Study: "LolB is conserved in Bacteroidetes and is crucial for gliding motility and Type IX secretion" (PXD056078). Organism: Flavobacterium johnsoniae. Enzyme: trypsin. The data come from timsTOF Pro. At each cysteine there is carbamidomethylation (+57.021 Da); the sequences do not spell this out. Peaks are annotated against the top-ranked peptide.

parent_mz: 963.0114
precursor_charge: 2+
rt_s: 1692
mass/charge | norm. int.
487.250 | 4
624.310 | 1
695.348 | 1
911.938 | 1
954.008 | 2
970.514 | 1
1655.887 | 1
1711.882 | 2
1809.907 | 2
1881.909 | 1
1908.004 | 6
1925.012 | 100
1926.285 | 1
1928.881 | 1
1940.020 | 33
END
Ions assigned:
| m/z | ion |
|---|---|
| 1925.012 | precursor+ |
| 487.250 | y5+ |
| 954.008 | precursor-H2O++ |
| 695.348 | y7+ |
| 624.310 | y6+ |
Candidates, best first: {"IVGETGGKDFIIAHPSANV": "60%", "other": "40%"}
Neutral mass: 1924.008 Da